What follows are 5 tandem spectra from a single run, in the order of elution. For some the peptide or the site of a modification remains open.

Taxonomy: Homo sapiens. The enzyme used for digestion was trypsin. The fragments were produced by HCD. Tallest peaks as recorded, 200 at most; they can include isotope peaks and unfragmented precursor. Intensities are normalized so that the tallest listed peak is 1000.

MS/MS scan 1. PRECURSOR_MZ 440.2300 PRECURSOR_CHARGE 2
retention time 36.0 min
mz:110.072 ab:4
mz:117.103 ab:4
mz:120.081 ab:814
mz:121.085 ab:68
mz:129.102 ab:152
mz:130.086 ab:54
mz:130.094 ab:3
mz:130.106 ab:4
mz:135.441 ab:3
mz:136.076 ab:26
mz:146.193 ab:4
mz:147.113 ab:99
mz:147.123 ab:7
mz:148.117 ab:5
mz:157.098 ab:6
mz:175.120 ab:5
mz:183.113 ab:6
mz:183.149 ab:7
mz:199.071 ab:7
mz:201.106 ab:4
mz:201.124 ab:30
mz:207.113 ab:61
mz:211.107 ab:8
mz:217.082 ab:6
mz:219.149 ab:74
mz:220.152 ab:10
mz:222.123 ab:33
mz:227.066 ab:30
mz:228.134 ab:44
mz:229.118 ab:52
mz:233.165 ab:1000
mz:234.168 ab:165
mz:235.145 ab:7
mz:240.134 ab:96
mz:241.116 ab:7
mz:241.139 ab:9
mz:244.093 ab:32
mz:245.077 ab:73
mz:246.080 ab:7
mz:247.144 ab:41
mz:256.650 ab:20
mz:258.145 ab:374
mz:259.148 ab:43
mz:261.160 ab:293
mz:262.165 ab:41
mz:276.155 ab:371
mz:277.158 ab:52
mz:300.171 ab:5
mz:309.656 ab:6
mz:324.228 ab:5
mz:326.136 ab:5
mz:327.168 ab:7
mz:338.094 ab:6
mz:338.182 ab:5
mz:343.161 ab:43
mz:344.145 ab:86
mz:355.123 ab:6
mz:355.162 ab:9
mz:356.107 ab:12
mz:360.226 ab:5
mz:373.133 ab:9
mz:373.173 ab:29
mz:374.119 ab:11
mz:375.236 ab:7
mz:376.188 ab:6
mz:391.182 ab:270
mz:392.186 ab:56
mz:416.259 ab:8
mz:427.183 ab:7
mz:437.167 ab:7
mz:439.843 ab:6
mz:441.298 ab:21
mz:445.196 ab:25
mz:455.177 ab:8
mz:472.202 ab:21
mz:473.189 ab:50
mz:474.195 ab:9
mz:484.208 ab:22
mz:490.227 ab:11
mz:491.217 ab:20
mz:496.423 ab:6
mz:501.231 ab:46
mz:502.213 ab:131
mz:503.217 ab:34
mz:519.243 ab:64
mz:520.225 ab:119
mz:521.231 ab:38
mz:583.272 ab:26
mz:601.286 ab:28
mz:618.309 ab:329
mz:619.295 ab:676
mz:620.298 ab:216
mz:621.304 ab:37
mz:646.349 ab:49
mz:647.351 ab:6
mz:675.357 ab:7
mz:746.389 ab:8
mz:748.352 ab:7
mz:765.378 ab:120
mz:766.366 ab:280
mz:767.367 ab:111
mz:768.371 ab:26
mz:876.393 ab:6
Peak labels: 120.081 (imm F), 121.085 (imm F isotope), 129.102 (y1-18), 130.086 (y1-17), 130.106 (y1-18 isotope), 147.113 (y1), 148.117 (y1 isotope), 217.082 (internal DE-28), 219.149 (internal FV-28), 220.152 (internal FV-28 isotope), 227.066 (internal DE-18), 228.134 (internal VQ), 233.165 (a2), 234.168 (a2 isotope), 244.093 (internal QD), 245.077 (internal DE), 246.080 (internal DE isotope), 247.144 (internal FV), 258.145 (y2-18), 259.148 (y2-18 isotope), 261.160 (b2), 262.165 (b2 isotope), 276.155 (y2), 277.158 (y2 isotope), 309.656 (y5(2+)), 343.161 (internal VQD), 355.123 (internal QDE-18), 360.226 (b3), 373.133 (internal QDE), 373.173 (y3-18), 391.182 (y3), 392.186 (y3 isotope), 472.202 (internal VQDE), 490.227 (internal FVQD), 501.231 (y4-18), 502.213 (y4-17), 503.217 (y4-17 isotope), 519.243 (y4), 601.286 (y5-17), 618.309 (y5), 748.352 (y6-17), 765.378 (y6)
Interpretation: LFVQDEK as its M+1 isotope [medium, 75%]; or LFVQ[Deamidated]DEK [very low, 15%]
Protein: Dipeptidyl peptidase 3 (DPP3, Q9NY33)

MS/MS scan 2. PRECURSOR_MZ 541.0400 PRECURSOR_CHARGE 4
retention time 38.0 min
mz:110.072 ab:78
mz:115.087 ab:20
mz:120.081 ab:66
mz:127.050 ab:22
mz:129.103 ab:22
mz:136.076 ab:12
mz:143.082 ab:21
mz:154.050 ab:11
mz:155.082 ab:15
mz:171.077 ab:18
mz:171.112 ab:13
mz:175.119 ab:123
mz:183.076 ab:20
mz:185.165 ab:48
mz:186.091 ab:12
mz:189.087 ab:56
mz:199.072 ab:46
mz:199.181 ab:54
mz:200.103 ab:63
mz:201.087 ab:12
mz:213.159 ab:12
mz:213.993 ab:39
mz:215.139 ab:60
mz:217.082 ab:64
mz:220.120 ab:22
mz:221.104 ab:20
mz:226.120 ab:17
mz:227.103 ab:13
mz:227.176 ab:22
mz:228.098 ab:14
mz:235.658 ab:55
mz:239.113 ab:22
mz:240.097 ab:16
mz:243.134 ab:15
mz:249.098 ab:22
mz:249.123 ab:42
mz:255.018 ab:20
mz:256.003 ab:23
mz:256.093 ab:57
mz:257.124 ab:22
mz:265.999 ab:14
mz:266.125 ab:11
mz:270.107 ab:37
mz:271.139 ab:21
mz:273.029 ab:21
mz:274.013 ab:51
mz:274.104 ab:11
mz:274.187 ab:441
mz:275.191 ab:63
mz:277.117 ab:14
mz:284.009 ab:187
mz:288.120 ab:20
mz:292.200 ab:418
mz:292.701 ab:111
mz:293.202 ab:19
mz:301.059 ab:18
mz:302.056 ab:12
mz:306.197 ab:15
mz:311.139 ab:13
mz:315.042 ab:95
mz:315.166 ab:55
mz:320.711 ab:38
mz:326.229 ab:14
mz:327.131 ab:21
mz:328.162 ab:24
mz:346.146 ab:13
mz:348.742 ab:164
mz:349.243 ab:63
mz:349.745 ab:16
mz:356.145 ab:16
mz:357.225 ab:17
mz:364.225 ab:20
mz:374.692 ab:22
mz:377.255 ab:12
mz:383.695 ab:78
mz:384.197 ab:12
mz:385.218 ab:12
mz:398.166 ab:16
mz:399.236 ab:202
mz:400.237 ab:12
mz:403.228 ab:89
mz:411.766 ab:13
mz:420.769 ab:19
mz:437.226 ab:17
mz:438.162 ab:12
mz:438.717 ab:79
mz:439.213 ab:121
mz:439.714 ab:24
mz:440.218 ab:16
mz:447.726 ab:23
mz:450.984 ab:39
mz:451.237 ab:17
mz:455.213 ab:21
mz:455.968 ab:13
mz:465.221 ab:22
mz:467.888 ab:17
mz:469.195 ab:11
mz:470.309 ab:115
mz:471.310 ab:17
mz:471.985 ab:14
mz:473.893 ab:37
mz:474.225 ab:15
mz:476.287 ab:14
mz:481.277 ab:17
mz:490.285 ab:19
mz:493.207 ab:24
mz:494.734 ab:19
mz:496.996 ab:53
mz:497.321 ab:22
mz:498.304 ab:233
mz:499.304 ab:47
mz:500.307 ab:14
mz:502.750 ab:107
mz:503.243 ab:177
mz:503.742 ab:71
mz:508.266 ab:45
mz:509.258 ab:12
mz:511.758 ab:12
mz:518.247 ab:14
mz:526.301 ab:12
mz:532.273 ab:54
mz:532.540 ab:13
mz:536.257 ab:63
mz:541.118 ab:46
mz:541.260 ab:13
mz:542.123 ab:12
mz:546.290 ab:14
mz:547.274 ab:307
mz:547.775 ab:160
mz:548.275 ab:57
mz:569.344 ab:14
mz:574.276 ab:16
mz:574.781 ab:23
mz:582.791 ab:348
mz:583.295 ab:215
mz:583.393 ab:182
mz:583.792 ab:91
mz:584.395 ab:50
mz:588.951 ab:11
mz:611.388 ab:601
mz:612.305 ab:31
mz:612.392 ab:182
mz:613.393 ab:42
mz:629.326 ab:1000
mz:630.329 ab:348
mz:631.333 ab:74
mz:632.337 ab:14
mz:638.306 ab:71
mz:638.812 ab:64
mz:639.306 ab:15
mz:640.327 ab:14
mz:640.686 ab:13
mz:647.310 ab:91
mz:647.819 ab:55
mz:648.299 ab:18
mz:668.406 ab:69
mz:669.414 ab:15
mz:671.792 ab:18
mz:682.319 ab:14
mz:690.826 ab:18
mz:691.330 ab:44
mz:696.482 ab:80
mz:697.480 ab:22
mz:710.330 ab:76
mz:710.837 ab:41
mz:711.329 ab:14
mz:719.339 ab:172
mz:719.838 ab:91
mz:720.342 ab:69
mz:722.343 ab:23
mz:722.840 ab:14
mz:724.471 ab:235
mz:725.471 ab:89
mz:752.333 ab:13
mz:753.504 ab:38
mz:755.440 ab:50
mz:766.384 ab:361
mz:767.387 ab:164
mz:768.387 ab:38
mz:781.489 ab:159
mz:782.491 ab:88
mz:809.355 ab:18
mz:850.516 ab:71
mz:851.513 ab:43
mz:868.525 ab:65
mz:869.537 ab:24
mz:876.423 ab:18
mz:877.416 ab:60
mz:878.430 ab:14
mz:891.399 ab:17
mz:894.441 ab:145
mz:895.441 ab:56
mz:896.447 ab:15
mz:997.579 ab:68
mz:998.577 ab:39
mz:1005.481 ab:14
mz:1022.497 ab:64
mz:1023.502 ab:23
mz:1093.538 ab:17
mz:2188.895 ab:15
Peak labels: 110.072 (imm H), 115.087 (internal AA-28), 143.082 (internal AA), 171.112 (internal LG), 175.119 (y1), 183.076 (internal EA-18), 185.165 (internal VI-28), 189.087 (internal SE-28), 199.072 (internal SE-18), 199.181 (internal IL-28), 200.103 (internal AQ), 201.087 (internal EA), 213.159 (internal VI), 215.139 (a2), 217.082 (internal SE), 227.103 (internal PE), 227.176 (internal IL), 243.134 (b2), 256.093 (internal GSE-18), 257.124 (internal QQ), 266.125 (internal QH), 270.107 (internal SEA-18), 271.139 (internal AAQ), 274.104 (internal GSE), 274.187 (y2), 275.191 (y2 isotope), 288.120 (internal SEA), 306.197 (b5(2+)), 315.166 (y5(2+)), 328.162 (internal AQQ), 356.145 (internal PEE), 374.692 (y6-18(2+)), 383.695 (y6(2+)), 384.197 (y6(2+) isotope), 385.218 (y3-18), 399.236 (b3), 400.237 (b3 isotope), 403.228 (y3), 438.717 (y7-18(2+)), 439.213 (y7-17(2+)), 439.714 (y7-17(2+) isotope), 440.218 (y7-17(2+) 2nd isotope), 447.726 (y7(2+)), 455.213 (internal PEEV), 465.221 (internal AQQH), 470.309 (a4), 471.310 (a4 isotope), 481.277 (b4-17), 490.285 (b9-18(2+)), 493.207 (internal HPEE), 498.304 (b4), 499.304 (b4 isotope), 500.307 (b4 2nd isotope), 502.750 (y8-18(2+)), 503.243 (y8-17(2+)), 503.742 (y8-17(2+) isotope), 511.758 (y8(2+)), 532.273 (y4), 547.274 (y9(2+)), 547.775 (y9(2+) isotope), 548.275 (y9(2+) 2nd isotope), 574.276 (y10-17(2+)), 574.781 (y10-17(2+) isotope), 582.791 (y10(2+)), 583.295 (y10(2+) isotope), 583.393 (a5), 583.792 (y10(2+) 2nd isotope), 584.395 (a5 isotope), 611.388 (b5), 612.305 (y5-17), 612.392 (b5 isotope), 613.393 (b5 2nd isotope), 629.326 (y5), 630.329 (y5 isotope), 631.333 (y5 2nd isotope), 632.337 (y5 3rd isotope), 638.306 (y11-18(2+)), 638.812 (y11-18(2+) isotope), 647.310 (y11(2+)), 682.319 (y12-17(2+)), 690.826 (y12(2+)), 710.330 (y13-18(2+)), 710.837 (y13-18(2+) isotope), 719.339 (y13(2+)), 719.838 (y13(2+) isotope), 720.342 (y13(2+) 2nd isotope), 724.471 (b6), 725.471 (b6 isotope), 766.384 (y6), 767.387 (y6 isotope), 768.387 (y6 2nd isotope), 781.489 (b7), 782.491 (b7 isotope), 850.516 (b8-18), 851.513 (b8-18 isotope), 868.525 (b8), 869.537 (b8 isotope), 876.423 (y7-18), 877.416 (y7-17), 894.441 (y7), 895.441 (y7 isotope), 896.447 (y7 2nd isotope), 1005.481 (y8-17), 1022.497 (y8), 1023.502 (y8 isotope), 1093.538 (y9)
Interpretation: LERVILGSEAAQQHPEEVR [high, 99%]
Formula: C92H153N29O31
Protein: Dipeptidyl peptidase 3 (DPP3, Q9NY33)

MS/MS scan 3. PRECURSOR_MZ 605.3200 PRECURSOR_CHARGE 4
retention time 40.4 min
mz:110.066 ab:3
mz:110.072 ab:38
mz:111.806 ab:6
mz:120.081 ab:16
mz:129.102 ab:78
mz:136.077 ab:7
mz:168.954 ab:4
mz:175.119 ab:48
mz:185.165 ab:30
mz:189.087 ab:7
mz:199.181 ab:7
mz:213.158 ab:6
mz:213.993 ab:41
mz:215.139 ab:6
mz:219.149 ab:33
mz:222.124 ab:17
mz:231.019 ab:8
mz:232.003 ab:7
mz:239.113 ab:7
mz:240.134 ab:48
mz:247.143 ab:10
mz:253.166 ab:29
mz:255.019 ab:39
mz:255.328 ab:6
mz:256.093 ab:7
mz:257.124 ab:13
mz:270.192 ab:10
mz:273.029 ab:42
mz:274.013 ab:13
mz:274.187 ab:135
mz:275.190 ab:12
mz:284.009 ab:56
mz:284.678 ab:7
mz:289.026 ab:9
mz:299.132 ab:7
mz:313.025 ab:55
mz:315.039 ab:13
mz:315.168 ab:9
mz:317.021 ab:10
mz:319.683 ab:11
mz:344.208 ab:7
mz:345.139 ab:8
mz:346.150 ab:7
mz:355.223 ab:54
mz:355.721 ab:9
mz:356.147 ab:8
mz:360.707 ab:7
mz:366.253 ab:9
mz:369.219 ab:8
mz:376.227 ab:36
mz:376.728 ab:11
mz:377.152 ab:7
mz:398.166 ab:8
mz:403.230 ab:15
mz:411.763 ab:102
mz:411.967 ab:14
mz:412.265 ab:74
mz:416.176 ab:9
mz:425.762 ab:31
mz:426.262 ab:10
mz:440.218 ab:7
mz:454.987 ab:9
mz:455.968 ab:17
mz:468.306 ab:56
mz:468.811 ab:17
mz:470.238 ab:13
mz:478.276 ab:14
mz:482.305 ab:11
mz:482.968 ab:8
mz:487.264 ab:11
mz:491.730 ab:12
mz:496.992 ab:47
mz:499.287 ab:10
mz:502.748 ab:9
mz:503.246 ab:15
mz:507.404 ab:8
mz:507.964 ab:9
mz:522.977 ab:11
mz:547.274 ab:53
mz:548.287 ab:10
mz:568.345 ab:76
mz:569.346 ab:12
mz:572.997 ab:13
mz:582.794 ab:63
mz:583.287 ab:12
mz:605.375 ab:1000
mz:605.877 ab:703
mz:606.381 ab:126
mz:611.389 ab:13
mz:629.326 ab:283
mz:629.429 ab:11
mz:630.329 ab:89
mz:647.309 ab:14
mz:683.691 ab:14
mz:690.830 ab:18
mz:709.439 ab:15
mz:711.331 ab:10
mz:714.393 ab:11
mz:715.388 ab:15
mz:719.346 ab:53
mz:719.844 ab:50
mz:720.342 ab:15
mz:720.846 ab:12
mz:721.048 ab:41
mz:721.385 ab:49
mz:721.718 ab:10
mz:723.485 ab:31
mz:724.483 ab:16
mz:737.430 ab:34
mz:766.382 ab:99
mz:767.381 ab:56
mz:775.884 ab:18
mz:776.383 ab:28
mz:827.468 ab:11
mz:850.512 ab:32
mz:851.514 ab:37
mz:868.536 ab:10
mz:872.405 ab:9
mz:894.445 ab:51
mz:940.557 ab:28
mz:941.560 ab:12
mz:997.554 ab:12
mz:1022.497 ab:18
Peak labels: 110.072 (imm H), 175.119 (y1), 185.165 (internal VI-28), 213.158 (internal VI), 240.134 (b2-18), 257.124 (internal QQ), 274.187 (y2), 275.190 (y2 isotope), 315.168 (y5(2+)), 319.683 (b5-18(2+)), 345.139 (internal GSEA), 356.147 (internal PEE), 369.219 (b6-18(2+)), 403.230 (y3), 425.762 (b7-18(2+)), 426.262 (b7-18(2+) isotope), 482.305 (b8-18(2+)), 502.748 (y8-18(2+)), 503.246 (y8-17(2+)), 547.274 (y9(2+)), 582.794 (y10(2+)), 629.326 (y5), 630.329 (y5 isotope), 647.309 (y11(2+)), 690.830 (y12(2+)), 719.346 (y13(2+)), 719.844 (y13(2+) isotope), 720.342 (y13(2+) 2nd isotope), 720.846 (y13(2+) 3rd isotope), 721.048 (y19(3+)), 721.385 (y19(3+) isotope), 721.718 (y19(3+) 2nd isotope), 737.430 (b6-18), 766.382 (y6), 767.381 (y6 isotope), 775.884 (y14(2+)), 776.383 (y14(2+) isotope), 850.512 (b7-18), 868.536 (b7), 894.445 (y7), 1022.497 (y8)
Interpretation: EKLERVILGSEAAQQHPEEVR [fairly high, 90%]
Formula: C103H172N32O35
Protein: Dipeptidyl peptidase 3 (DPP3, Q9NY33)

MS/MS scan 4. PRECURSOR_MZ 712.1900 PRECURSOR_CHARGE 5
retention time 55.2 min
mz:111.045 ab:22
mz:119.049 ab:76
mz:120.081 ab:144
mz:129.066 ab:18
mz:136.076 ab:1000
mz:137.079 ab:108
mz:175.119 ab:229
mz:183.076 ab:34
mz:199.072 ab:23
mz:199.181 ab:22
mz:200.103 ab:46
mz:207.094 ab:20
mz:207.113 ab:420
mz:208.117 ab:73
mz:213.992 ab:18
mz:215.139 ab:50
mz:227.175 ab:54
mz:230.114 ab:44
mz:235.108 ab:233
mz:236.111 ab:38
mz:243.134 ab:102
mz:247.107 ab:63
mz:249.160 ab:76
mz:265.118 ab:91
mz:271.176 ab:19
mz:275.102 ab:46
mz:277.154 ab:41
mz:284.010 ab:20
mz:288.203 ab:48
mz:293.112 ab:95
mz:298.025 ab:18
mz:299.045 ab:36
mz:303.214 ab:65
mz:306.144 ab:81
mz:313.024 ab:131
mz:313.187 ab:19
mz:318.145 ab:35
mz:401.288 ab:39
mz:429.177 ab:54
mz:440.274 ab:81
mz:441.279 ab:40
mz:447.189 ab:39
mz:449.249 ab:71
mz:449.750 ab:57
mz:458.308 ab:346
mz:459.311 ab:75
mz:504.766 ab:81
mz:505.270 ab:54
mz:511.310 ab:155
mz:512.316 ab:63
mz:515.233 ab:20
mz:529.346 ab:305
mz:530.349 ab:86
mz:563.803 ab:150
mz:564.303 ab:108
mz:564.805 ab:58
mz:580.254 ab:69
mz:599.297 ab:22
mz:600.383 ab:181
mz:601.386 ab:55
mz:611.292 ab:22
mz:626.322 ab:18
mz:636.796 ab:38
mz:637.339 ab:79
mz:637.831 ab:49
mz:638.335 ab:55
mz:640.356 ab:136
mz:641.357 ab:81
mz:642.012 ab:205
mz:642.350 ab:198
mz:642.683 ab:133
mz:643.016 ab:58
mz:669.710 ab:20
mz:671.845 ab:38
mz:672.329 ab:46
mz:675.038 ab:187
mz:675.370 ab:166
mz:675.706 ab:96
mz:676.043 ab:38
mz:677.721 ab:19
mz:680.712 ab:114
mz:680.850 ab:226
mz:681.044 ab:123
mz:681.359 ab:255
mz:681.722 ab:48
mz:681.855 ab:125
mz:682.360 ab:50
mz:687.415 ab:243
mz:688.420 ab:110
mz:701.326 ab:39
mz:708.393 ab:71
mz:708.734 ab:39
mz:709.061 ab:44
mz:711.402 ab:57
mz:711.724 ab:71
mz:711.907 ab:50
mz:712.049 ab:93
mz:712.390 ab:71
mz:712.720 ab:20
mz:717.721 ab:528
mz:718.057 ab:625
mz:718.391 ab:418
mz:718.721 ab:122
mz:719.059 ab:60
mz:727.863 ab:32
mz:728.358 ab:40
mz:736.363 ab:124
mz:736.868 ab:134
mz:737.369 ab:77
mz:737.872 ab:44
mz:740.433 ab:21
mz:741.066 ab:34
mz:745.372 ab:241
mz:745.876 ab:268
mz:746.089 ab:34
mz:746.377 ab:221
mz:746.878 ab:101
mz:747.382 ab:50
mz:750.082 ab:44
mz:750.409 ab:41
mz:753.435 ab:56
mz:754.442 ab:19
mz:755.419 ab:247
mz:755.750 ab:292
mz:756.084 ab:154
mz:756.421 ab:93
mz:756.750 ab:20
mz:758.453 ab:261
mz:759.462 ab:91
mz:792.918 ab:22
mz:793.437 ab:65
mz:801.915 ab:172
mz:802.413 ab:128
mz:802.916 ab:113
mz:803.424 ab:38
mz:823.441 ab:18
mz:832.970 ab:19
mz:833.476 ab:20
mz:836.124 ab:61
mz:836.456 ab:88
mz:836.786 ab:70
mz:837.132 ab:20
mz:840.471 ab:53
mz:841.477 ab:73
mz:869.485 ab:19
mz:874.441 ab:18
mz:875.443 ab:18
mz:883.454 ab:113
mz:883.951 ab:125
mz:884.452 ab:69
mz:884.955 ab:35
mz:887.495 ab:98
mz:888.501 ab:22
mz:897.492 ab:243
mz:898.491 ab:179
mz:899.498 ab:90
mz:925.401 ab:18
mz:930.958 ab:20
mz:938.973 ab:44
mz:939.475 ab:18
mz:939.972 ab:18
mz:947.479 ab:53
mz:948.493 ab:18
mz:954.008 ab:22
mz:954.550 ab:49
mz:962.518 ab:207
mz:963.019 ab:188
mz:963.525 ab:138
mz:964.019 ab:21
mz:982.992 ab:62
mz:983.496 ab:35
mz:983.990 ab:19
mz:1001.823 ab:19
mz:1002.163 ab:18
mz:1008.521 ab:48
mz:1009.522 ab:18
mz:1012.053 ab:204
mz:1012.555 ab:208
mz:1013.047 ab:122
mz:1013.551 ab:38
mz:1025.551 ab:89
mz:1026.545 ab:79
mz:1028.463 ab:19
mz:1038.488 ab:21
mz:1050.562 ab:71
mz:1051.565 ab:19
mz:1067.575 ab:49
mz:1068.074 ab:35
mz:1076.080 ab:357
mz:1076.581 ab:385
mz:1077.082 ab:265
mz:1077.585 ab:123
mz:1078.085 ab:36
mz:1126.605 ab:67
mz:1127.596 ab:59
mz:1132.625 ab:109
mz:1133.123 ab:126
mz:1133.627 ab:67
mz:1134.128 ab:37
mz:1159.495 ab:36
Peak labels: 129.066 (internal AG), 136.076 (imm Y), 137.079 (imm Y isotope), 175.119 (y1), 199.072 (b2-18), 199.181 (internal LI-28), 200.103 (internal AAG), 215.139 (internal LE-28), 227.175 (internal LI), 230.114 (internal ASA), 243.134 (internal LE), 265.118 (internal EY-28), 271.176 (y2-17), 275.102 (internal EY-18), 288.203 (y2), 293.112 (internal EY), 313.187 (internal AAGL), 401.288 (y3), 458.308 (y4), 459.311 (y4 isotope), 529.346 (y5), 530.349 (y5 isotope), 600.383 (y6), 601.386 (y6 isotope), 642.012 (b17(3+)), 642.350 (b17(3+) isotope), 642.683 (b17(3+) 2nd isotope), 643.016 (b17(3+) 3rd isotope), 675.038 (b18(3+)), 675.370 (b18(3+) isotope), 675.706 (b18(3+) 2nd isotope), 676.043 (b18(3+) 3rd isotope), 687.415 (y7), 688.420 (y7 isotope), 708.393 (parent-18(5+)), 717.721 (b19(3+)), 718.057 (b19(3+) isotope), 718.391 (b19(3+) 2nd isotope), 718.721 (b19(3+) 3rd isotope), 755.419 (b20(3+)), 755.750 (b20(3+) isotope), 756.084 (b20(3+) 2nd isotope), 756.421 (b20(3+) 3rd isotope), 758.453 (y8), 759.462 (y8 isotope), 832.970 (b14(2+)), 833.476 (b14(2+) isotope), 836.124 (b22(3+)), 836.456 (b22(3+) isotope), 836.786 (b22(3+) 2nd isotope), 869.485 (y9-18), 887.495 (y9), 888.501 (y9 isotope), 954.008 (b17-17(2+)), 962.518 (b17(2+)), 963.019 (b17(2+) isotope), 963.525 (b17(2+) 2nd isotope), 964.019 (b17(2+) 3rd isotope), 1012.053 (b18(2+)), 1012.555 (b18(2+) isotope), 1050.562 (y10), 1051.565 (y10 isotope), 1076.080 (b19(2+)), 1076.581 (b19(2+) isotope), 1077.082 (b19(2+) 2nd isotope), 1077.585 (b19(2+) 3rd isotope), 1132.625 (b20(2+)), 1133.123 (b20(2+) isotope), 1133.627 (b20(2+) 2nd isotope), 1134.128 (b20(2+) 3rd isotope)
Interpretation: ESRKLIVQPNTRLEGSDVQLLEYEASAAGLIR as its M+1 isotope [fairly high, 90%]
Formula: C154H259N45O51
Protein: Dipeptidyl peptidase 3 (DPP3, Q9NY33)

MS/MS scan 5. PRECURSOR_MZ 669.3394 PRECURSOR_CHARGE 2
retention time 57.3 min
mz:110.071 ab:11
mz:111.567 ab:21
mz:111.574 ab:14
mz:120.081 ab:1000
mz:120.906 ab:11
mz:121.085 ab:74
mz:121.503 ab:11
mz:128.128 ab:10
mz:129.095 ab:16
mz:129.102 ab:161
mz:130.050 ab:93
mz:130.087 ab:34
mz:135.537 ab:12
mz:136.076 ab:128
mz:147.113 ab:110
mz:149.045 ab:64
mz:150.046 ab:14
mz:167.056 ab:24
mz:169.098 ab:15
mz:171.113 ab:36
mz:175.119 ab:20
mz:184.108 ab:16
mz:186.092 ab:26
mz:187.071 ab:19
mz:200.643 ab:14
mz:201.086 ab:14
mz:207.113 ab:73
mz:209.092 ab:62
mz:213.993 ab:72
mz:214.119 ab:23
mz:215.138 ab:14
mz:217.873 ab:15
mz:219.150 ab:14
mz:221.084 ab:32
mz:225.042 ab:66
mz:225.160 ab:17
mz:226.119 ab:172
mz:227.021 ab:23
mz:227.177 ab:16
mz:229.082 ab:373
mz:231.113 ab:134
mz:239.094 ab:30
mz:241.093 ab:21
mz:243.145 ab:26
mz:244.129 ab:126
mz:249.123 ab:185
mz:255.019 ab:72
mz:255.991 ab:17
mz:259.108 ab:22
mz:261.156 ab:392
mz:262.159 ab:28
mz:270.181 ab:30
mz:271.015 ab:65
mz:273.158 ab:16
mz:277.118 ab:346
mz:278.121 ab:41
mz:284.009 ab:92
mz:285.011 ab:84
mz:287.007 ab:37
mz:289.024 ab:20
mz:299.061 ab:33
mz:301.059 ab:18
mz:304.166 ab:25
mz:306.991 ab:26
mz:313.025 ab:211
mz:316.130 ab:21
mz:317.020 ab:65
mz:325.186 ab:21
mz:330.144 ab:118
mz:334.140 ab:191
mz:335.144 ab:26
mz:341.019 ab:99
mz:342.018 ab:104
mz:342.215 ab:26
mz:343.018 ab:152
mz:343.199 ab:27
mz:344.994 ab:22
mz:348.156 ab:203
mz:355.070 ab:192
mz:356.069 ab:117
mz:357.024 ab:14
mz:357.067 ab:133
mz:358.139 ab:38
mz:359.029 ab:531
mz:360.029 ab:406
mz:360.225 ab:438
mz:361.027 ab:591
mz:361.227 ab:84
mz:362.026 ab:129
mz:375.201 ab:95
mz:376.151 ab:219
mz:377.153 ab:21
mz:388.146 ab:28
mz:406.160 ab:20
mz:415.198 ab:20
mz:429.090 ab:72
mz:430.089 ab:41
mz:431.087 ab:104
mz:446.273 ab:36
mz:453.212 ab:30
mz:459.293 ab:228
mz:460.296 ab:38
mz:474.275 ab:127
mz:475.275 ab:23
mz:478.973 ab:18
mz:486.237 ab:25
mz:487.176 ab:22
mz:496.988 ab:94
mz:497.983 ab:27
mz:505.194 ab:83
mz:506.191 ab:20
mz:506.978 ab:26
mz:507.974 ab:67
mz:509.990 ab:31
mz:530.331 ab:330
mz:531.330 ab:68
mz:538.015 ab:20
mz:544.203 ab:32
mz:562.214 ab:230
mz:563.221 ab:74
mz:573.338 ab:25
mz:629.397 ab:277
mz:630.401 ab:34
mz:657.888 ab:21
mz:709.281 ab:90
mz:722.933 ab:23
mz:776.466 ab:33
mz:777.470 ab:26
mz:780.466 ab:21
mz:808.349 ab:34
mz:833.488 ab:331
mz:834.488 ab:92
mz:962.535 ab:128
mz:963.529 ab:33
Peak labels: 120.081 (imm F), 121.085 (imm F isotope), 129.102 (y1-18), 130.087 (y1-17), 147.113 (y1), 171.113 (internal VA), 187.071 (internal EG), 201.086 (a2), 214.119 (internal VN), 229.082 (b2), 243.145 (y2-18), 244.129 (y2-17), 249.123 (internal EF-28), 259.108 (internal EF-18), 261.156 (y2), 262.159 (y2 isotope), 270.181 (internal VAV), 277.118 (internal EF), 278.121 (internal EF isotope), 304.166 (internal GFV), 316.130 (internal FEG-18), 334.140 (internal FEG), 335.144 (internal FEG isotope), 342.215 (y3-18), 343.199 (y3-17), 348.156 (a3), 358.139 (b3-18), 360.225 (y3), 361.227 (y3 isotope), 375.201 (internal GFVA), 376.151 (b3), 377.153 (b3 isotope), 406.160 (internal EFE), 459.293 (y4), 460.296 (y4 isotope), 505.194 (b4), 530.331 (y5), 531.330 (y5 isotope), 544.203 (b5-18), 562.214 (b5), 563.221 (b5 isotope), 629.397 (y6), 630.401 (y6 isotope), 709.281 (b6), 776.466 (y7), 777.470 (y7 isotope), 808.349 (b7), 833.488 (y8), 834.488 (y8 isotope), 962.535 (y9)
Interpretation: [Acetyl]-GEFEGFVAVVNK [high, 99%]
Formula: C62H92N14O19
Protein: Dipeptidyl peptidase 3 (DPP3, Q9NY33)